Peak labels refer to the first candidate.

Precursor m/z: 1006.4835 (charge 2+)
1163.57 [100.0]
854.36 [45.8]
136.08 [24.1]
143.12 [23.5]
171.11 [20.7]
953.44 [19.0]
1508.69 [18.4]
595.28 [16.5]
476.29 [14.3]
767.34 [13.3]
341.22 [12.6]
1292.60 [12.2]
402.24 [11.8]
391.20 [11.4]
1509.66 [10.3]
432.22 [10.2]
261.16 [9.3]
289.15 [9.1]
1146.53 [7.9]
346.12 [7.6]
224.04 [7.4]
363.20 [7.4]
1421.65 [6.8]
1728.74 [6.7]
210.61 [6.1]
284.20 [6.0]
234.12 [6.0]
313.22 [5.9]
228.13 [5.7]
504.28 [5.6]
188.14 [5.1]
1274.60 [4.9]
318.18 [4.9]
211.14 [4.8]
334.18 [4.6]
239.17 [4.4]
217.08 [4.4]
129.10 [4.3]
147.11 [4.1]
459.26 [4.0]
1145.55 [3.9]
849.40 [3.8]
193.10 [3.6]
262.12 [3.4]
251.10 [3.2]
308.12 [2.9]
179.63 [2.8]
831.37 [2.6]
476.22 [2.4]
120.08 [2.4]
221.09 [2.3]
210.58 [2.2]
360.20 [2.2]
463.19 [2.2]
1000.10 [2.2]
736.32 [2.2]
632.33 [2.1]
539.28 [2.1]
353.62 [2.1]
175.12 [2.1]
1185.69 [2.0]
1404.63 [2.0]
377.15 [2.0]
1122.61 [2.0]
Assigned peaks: y1 = 147.11; y2 = 261.16; y3 = 318.18; y4 = 432.22; y5 = 595.28; y7 = 767.34; y8 = 854.36; y9 = 953.44; y11 = 1163.57; y12 = 1292.60; y13 = 1421.65; y14 = 1508.69; y16 = 1728.74; b2 = 171.11; b3 = 284.20; b4 = 341.22; b5 = 504.28; b8 = 849.40; y1-18 = 129.10; y11-18 = 1145.55; y11-17 = 1146.53; y12-18 = 1274.60; y13-17 = 1404.63; b8-18 = 831.37; a2 = 143.12; a4 = 313.22; a5 = 476.29; internal GY-28 = 193.10; internal PL = 211.14; internal SE = 217.08; internal GY = 221.09; internal YS = 251.10; internal GYS = 308.12; internal LGY = 334.18; internal SEE = 346.12; Y immonium = 136.08
ID: GILGYSEEPLVSGDYNGNK, 99%
Modifications: none
Molecular formula: C88H134N22O32
Precursor error: -0.5 ppm
Protein's organism: Bacillus subtilis
Observed mass: 2010.952 Da
Order not fixed by the main ion series: G1-I2, P9-L10, G13-D14

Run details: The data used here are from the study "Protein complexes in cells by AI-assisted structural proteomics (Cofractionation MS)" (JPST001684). Organism(s): Bacillus subtilis subsp. subtilis str. 168. Enzyme: trypsin. The peptides were measured on Q Exactive.